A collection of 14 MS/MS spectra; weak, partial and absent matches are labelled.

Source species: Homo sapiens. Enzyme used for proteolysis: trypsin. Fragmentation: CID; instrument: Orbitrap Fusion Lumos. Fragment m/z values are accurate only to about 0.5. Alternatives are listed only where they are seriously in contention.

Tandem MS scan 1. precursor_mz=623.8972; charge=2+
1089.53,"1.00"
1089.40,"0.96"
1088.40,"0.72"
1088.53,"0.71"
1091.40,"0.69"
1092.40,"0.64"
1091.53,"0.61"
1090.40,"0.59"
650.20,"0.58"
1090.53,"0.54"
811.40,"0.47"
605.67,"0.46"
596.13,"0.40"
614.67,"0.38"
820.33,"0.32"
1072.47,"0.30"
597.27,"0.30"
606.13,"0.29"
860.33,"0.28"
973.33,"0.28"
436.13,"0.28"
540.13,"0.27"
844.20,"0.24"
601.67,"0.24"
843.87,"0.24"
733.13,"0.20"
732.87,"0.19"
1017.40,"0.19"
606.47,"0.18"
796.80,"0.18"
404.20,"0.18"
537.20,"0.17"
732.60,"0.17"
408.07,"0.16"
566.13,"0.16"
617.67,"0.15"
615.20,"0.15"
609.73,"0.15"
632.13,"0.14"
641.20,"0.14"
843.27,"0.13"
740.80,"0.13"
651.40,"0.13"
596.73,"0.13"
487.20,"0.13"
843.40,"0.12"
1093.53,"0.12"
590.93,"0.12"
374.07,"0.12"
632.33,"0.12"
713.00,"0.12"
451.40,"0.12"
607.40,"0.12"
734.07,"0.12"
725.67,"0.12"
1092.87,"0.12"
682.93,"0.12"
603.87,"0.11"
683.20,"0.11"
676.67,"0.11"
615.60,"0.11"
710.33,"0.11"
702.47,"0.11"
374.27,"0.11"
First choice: [+304.2071]-MTIPLLVR
Certainty: high, 98%
Cleavages seen: 5 of 7 | Protein: Lon protease homolog 2, peroxisomal (LONP2, Q86WA8)
Marked peaks: 408.07 a1, 436.13 b1, 537.20 b2, 597.27 y5, 614.67 p-H2O²⁺, 632.13 b3-H2O, 650.20 b3, 710.33 y6, 811.40 y7, 860.33 b5, 1072.47 b7

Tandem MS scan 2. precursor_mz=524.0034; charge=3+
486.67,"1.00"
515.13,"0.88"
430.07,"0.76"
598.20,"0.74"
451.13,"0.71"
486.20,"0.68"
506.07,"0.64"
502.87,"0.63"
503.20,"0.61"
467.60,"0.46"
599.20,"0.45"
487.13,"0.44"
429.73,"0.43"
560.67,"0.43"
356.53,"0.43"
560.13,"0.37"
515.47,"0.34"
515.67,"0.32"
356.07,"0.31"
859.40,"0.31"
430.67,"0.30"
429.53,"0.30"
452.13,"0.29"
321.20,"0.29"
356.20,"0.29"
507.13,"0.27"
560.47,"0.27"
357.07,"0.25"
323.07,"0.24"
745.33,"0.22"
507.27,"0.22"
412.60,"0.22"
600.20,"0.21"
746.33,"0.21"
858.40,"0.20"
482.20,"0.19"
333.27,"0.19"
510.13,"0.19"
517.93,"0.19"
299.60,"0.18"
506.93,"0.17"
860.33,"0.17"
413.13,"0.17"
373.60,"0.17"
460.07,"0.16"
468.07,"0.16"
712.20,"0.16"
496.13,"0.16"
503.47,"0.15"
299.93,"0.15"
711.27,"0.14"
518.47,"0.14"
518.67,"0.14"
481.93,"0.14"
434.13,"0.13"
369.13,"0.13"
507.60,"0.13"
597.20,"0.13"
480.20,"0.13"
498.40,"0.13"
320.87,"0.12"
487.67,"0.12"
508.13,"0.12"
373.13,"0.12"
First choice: [+304.2071]-IVEVLLM[+15.9949]K[+304.2071] with an M+1 precursor
Certainty: low, 60%
Marked peaks: 430.07 b5²⁺, 451.13 y1, 452.13 y1 isotope, 486.67 b6²⁺, 560.13 b7²⁺, 598.20 y2, 711.27 y3, 745.33 b4

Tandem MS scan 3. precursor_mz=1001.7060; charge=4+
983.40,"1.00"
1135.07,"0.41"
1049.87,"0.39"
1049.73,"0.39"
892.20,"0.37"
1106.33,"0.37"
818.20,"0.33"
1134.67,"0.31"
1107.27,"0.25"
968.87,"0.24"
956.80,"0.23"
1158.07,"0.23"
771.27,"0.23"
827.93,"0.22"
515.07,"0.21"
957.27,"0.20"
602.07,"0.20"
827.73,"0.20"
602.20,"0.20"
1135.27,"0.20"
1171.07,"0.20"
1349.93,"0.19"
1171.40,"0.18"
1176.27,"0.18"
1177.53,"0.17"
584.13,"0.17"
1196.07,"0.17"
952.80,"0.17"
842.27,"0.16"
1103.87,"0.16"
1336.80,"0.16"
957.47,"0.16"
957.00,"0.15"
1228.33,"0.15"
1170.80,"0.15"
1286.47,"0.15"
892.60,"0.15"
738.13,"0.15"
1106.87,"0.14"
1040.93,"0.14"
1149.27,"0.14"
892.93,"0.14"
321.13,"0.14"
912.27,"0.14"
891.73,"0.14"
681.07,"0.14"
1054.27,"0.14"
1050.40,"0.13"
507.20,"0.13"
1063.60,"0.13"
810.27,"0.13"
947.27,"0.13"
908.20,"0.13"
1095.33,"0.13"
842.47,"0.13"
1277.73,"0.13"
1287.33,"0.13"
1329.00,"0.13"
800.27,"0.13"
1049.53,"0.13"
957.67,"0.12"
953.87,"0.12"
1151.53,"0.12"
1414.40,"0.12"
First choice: [+304.2071]-LPLPDDREDGELEEGELEDDGAEETQDTSGGPER
Certainty: fairly high, 90%
Cleavages seen: 13 of 33 | Protein: Zinc finger CCCH domain-containing protein 4 (ZC3H4, Q9UPT8)
Marked peaks: 515.07 y5 or b2, 584.13 y6-H2O, 602.07 y6, 771.27 b11²⁺, 800.27 y8-H2O, 818.20 y8, 827.93 b12²⁺, 892.20 b13²⁺, 956.80 b14²⁺, 1049.87 b16²⁺, 1106.33 b17²⁺, 1171.07 b18²⁺, 1176.27 y11, 1228.33 b19²⁺, 1286.47 b20²⁺, 1349.93 b22²⁺, 1414.40 b23²⁺

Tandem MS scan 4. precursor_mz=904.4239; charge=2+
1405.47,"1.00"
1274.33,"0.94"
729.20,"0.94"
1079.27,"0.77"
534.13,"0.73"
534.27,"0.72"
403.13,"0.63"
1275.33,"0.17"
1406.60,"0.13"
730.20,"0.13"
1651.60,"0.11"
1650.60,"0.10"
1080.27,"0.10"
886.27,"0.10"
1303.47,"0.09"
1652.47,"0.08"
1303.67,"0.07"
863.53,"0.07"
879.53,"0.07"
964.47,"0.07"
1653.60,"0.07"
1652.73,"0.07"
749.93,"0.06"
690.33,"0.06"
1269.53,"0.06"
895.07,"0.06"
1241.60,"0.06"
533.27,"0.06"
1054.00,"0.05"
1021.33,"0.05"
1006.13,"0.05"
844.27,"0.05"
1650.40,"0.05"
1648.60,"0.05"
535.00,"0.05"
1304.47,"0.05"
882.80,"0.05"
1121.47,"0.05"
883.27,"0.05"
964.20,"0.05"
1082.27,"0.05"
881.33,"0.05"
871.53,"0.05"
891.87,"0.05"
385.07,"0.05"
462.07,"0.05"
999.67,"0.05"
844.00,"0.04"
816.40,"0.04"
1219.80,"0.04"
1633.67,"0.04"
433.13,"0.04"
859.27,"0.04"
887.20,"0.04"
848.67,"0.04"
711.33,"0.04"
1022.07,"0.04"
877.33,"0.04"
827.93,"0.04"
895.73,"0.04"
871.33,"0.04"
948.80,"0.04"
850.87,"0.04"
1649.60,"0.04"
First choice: [+304.2071]-GGDPFWDGPGDPMR
Certainty: fairly high, 90%
Cleavages seen: 5 of 13 | Protein: Serine/threonine-protein phosphatase 1 regulatory subunit 10 (PPP1R10, Q96QC0)
Marked peaks: 385.07 y3-H2O, 403.13 y3, 534.13 b3, 711.33 y7-H2O, 729.20 y7, 730.20 y7 isotope, 844.27 y8, 964.47 b6, 1079.27 b7, 1080.27 b7 isotope, 1274.33 y11, 1275.33 y11 isotope, 1405.47 b11, 1406.60 b11 isotope, 1633.67 b13

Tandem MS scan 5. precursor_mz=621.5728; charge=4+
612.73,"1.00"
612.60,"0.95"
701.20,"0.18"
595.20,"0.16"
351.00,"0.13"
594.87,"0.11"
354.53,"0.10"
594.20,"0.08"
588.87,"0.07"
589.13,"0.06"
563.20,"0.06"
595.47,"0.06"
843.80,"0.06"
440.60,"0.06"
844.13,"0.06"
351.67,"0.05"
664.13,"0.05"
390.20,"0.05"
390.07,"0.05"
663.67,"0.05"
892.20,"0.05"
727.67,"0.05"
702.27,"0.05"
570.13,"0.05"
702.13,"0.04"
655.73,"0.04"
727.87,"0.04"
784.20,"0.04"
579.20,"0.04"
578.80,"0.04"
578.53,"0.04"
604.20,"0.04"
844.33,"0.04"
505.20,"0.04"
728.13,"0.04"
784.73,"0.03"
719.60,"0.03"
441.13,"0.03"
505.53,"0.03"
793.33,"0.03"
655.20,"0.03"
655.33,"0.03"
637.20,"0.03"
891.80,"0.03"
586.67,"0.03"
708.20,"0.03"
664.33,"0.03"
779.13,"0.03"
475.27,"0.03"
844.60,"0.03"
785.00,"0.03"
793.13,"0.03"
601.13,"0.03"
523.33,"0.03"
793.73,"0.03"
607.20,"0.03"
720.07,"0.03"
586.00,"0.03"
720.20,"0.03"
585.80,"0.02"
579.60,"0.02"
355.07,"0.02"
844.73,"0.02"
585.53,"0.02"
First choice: [+304.2071]-FGQAATM[+15.9949]EGIGAIGGTPPAFNR
Certainty: fairly high, 90%
Cleavages seen: 1 of 21 | Protein: Non-POU domain-containing octamer-binding protein (NONO, Q15233)
Marked peaks: 351.00 y6²⁺, 701.20 y6, 702.13 y6 isotope

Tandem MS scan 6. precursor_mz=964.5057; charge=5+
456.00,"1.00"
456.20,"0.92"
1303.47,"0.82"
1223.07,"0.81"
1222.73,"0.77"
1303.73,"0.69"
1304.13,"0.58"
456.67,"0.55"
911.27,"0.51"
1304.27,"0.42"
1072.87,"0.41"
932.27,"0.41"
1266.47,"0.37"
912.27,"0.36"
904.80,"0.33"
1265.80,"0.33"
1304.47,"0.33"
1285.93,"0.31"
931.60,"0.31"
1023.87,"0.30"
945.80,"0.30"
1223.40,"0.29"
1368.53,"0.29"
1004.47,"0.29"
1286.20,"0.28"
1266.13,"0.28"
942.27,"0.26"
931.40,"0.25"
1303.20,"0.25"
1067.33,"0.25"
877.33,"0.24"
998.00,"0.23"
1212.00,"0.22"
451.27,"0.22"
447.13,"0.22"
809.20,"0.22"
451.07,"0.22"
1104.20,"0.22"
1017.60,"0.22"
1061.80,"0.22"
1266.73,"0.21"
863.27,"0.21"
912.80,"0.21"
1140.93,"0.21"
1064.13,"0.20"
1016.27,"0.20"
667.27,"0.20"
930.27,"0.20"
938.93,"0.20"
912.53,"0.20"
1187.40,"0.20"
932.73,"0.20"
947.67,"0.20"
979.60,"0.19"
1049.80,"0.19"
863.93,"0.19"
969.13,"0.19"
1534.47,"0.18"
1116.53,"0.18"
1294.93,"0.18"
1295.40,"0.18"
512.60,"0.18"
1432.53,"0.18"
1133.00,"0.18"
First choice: [+304.2071]-VFVGGLSPDTSEEQIK[+304.2071]EYFGAFGEIENIELPM[+15.9949]DTK[+304.2071]
Certainty: fairly high, 90%
Cleavages seen: 10 of 34 | Protein: Heterogeneous nuclear ribonucleoprotein D-like (HNRNPDL, O14979)
Marked peaks: 451.27 y1, 456.20 y5²⁺, 667.27 y3, 911.27 y5, 912.27 y5 isotope, 1023.87 y21³⁺, 1061.80 b8, 1116.53 y17²⁺, 1266.47 y8, 1285.93 y28³⁺ or b18-H2O²⁺, 1294.93 b18²⁺, 1368.53 b19²⁺, 1432.53 b21²⁺, 1534.47 b23²⁺

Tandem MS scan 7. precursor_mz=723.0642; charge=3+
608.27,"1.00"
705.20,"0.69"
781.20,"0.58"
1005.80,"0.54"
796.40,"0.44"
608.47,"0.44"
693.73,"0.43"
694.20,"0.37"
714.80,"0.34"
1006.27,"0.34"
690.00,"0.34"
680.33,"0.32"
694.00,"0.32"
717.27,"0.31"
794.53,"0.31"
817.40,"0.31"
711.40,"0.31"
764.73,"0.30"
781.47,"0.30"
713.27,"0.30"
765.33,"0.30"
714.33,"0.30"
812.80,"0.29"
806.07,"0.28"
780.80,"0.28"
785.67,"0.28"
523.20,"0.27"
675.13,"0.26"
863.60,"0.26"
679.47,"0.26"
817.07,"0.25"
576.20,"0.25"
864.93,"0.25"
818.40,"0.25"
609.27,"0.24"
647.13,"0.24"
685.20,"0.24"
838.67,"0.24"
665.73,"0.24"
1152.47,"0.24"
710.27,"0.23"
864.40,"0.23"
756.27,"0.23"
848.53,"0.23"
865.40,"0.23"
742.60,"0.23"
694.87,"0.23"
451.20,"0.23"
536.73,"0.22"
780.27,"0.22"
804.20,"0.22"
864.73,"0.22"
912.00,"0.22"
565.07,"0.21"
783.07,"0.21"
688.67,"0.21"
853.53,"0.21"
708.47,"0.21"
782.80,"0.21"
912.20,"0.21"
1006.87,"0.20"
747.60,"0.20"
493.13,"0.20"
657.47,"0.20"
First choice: [+304.2071]-FGVPLGYGGPHAAFFAVR
Certainty: high, 99%
Cleavages seen: 12 of 17 | Protein: Glycine dehydrogenase (decarboxylating), mitochondrial (GLDC, P23378)
Marked peaks: 536.73 y10²⁺, 565.07 y11²⁺, 608.27 b3, 647.13 y12²⁺, 675.13 y13²⁺, 693.73 b11²⁺, 705.20 b4, 710.27 y6, 717.27 p-H2O³⁺, 764.73 b13²⁺, 780.27 y15²⁺, 781.20 y7, 838.67 b14²⁺, 912.00 b15²⁺, 1152.47 b9

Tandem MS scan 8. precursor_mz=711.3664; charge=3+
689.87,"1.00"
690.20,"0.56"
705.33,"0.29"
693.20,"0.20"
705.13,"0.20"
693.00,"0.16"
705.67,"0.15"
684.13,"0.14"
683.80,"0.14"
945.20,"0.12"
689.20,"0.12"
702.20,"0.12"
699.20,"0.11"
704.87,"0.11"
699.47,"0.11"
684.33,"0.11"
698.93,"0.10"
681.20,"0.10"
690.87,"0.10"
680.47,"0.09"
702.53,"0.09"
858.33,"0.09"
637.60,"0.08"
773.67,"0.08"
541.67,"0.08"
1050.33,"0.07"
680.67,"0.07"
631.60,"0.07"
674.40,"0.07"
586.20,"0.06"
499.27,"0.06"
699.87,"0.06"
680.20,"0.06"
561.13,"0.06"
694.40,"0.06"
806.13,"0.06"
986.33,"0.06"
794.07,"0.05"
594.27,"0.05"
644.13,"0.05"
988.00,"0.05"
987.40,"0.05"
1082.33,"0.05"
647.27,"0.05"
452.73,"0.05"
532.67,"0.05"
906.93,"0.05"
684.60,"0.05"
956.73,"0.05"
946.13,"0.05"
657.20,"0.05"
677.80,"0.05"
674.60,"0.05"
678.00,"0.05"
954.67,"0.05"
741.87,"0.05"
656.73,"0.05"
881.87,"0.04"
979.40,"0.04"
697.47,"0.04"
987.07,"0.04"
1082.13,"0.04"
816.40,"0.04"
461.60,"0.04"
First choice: [+304.2071]-AGAGM[+15.9949]ITQHSSNASPINR
Certainty: high, 99%
Cleavages seen: 3 of 17 | Protein: SAFB-like transcription modulator (SLTM, Q9NWH9)
Marked peaks: 499.27 y4, 680.47 a5, 681.20 b11²⁺, 690.20 b5-H2O, 705.33 p-H2O³⁺, 858.33 y8

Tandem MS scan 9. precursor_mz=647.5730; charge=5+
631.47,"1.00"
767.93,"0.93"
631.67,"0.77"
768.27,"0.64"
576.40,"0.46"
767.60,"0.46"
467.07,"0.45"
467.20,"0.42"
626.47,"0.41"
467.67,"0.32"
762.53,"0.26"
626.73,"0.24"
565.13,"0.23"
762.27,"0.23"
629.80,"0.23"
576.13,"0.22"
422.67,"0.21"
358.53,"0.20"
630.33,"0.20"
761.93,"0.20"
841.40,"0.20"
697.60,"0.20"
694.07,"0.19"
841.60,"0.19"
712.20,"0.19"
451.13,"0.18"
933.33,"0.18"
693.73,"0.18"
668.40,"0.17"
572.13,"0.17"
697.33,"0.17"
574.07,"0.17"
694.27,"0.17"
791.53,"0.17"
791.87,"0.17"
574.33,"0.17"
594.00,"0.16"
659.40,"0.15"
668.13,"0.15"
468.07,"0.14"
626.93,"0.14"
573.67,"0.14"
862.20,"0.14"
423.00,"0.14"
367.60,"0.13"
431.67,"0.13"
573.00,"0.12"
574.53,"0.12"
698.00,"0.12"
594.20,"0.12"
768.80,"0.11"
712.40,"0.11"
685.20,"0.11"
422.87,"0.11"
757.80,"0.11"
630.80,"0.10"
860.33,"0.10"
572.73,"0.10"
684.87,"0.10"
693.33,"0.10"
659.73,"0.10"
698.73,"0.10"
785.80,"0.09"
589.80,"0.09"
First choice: [+304.2071]-LNDSQAPK[+304.2071]ADAQQNK[+304.2071]FNK[+304.2071]
Certainty: high, 99%
Cleavages seen: 3 of 17 | Protein: Immunoglobulin G-binding protein A (spa, P38507)
Marked peaks: 451.13 y1, 712.40 y3, 767.60 b9²⁺

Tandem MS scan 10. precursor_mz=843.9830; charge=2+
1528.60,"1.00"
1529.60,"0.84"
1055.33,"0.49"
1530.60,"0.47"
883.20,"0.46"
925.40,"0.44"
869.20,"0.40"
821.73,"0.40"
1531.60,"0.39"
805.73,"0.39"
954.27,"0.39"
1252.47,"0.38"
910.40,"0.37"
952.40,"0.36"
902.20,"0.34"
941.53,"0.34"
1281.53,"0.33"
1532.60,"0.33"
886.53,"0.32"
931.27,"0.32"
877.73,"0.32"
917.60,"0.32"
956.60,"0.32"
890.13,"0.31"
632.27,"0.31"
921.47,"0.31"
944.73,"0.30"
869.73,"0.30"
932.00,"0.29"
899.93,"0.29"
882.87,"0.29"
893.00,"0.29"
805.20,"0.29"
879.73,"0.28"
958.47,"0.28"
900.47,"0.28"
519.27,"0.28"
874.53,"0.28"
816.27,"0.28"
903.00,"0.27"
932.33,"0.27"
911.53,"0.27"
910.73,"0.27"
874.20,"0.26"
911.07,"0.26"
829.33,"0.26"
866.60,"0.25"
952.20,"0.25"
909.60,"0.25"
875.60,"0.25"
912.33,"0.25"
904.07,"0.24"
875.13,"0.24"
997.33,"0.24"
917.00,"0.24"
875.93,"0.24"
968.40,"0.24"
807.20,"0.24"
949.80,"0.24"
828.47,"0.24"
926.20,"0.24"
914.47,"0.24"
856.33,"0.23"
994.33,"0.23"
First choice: [+304.2071]-TLITFAGMIPYR
Certainty: fairly high, 90%
Cleavages seen: 6 of 11 | Protein: Nuclear pore complex protein Nup93 (NUP93, Q8N1F7)
Marked peaks: 519.27 b2, 632.27 b3, 807.20 y7, 954.27 y8, 1055.33 y9, 1252.47 b9, 1281.53 y11

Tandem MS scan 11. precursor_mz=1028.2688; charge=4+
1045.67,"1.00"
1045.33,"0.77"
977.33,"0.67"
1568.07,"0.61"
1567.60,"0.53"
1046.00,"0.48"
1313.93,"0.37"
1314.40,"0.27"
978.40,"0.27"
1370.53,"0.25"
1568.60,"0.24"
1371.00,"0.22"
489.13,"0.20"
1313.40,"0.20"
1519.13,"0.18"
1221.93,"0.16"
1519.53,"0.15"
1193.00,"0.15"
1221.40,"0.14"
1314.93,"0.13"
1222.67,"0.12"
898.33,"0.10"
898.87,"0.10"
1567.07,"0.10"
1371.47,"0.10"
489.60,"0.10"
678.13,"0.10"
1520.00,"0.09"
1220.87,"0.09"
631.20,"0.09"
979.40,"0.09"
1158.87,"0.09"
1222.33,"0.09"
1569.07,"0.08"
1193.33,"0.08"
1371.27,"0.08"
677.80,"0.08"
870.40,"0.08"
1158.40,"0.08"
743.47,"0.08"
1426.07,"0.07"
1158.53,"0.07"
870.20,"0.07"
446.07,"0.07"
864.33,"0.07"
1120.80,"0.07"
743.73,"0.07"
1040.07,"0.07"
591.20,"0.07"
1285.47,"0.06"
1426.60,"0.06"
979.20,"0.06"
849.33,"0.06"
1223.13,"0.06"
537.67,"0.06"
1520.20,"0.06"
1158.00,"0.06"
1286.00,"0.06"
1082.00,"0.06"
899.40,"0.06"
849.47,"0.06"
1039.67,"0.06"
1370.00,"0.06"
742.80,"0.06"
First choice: [+304.2071]-SQASGNQPPSILGQGGSAQNMGPRPGAPSQGLFGQPSSR
Certainty: fairly high, 90%
Cleavages seen: 14 of 38 | Protein: Nuclear receptor coactivator 5 (NCOA5, Q9HCD5)
Marked peaks: 591.20 b3, 631.20 y6, 678.13 b4, 849.33 b6, 977.33 b7, 978.40 b7 isotope, 1045.67 y32³⁺, 1120.80 y22²⁺, 1158.40 b21²⁺, 1193.00 y24²⁺, 1221.40 y25²⁺, 1285.47 y26²⁺, 1313.40 b24²⁺, 1313.93 y27²⁺, 1370.53 y28²⁺ or y14-H2O, 1426.60 y29²⁺, 1519.13 y31²⁺, 1567.60 y32²⁺

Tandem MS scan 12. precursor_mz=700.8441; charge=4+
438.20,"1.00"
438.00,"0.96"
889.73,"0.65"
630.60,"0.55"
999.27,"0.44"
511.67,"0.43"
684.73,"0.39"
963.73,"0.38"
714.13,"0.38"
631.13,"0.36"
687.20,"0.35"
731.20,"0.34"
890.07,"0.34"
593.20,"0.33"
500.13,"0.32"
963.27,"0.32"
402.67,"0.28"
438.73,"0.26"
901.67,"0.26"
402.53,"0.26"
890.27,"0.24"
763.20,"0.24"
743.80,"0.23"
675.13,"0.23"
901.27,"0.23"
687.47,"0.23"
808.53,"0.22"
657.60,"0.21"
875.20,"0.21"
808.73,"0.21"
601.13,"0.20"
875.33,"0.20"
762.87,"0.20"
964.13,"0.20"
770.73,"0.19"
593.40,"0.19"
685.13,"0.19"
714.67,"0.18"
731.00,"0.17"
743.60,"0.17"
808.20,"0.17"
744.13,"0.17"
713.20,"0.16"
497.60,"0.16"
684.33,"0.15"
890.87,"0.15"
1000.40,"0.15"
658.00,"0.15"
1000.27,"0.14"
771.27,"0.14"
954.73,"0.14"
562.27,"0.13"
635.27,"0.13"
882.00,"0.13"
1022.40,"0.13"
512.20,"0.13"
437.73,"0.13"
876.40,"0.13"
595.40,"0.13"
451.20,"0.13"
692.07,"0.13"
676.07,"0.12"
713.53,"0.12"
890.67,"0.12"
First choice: [+304.2071]-EQQNAFYEILNM[+15.9949]PNLNEEQR
Certainty: fairly high, 90%
Cleavages seen: 9 of 19 | Protein: Immunoglobulin G-binding protein A (spa, P38507)
Marked peaks: 562.27 b2, 630.60 y10²⁺, 675.13 y5, 676.07 y5 isotope, 687.20 y11²⁺, 743.80 y12²⁺, 771.27 b10²⁺ or y6-NH3, 808.53 y13²⁺, 875.33 b5, 876.40 b5 isotope, 889.73 y14²⁺, 901.67 b12²⁺, 963.73 y15²⁺, 999.27 y16²⁺ or y8, 1022.40 b6

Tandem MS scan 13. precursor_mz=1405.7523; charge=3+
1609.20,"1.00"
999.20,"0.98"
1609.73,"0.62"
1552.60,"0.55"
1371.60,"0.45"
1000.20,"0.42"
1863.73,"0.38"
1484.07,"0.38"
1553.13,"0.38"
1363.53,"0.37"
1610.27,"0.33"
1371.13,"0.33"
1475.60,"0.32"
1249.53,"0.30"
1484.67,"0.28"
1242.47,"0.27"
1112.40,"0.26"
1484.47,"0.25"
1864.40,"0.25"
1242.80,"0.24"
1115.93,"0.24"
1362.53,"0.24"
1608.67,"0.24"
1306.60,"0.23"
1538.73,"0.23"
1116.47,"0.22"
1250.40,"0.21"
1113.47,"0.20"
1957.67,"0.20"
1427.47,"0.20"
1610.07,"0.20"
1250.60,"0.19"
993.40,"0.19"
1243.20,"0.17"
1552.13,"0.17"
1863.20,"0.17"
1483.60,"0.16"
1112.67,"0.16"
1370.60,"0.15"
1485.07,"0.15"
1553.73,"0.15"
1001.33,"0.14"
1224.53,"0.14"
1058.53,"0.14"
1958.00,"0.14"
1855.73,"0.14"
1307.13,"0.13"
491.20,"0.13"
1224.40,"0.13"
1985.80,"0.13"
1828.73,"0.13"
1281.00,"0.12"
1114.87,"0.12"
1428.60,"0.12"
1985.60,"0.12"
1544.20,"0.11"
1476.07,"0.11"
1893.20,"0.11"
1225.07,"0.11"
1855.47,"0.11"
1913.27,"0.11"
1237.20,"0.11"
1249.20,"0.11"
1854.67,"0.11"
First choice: [+304.2071]-ADNK[+304.2071]FNK[+304.2071]EQQNAFYEILHLPNLNEEQR
Certainty: fairly high, 90%
Cleavages seen: 12 of 26 | Protein: Immunoglobulin G-binding protein A (spa, P38507)
Marked peaks: 491.20 b2, 993.40 y16²⁺, 999.20 y8, 1000.20 y8 isotope, 1058.53 b10²⁺, 1112.40 y9, 1114.87 y18²⁺, 1115.93 b11²⁺, 1224.53 b13²⁺, 1243.20 y20²⁺, 1249.53 y10, 1250.40 y10 isotope, 1306.60 b14²⁺, 1362.53 y11, 1371.13 b15²⁺, 1427.47 b16²⁺, 1475.60 y12, 1484.07 b17²⁺, 1552.60 b18²⁺, 1609.20 b19²⁺, 1863.20 y25²⁺, 1985.80 y16

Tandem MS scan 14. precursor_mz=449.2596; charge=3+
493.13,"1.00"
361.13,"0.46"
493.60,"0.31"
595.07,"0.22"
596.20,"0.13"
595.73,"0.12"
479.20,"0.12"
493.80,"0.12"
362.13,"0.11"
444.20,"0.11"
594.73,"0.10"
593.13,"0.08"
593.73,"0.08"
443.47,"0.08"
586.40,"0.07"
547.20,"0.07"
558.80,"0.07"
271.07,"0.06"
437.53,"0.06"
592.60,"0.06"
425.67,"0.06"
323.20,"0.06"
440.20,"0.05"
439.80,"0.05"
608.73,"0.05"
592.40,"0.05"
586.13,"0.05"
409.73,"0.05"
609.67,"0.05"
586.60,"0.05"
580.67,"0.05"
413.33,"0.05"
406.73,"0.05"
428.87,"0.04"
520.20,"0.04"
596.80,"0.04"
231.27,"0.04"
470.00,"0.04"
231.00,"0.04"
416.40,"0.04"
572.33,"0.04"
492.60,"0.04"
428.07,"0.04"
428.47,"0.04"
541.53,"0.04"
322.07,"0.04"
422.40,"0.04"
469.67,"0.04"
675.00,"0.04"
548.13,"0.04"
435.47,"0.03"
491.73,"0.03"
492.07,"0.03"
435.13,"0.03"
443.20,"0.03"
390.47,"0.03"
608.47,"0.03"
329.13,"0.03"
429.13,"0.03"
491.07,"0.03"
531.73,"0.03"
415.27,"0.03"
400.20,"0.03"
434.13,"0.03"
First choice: [+304.2071]-RPLQGEWR
Certainty: fairly high, 90%
Cleavages seen: 2 of 7 | Protein: RNA-binding protein 12B (RBM12B, Q8IXT5)
Marked peaks: 361.13 y2, 362.13 y2 isotope, 493.13 b6²⁺, 547.20 y4, 548.13 y4 isotope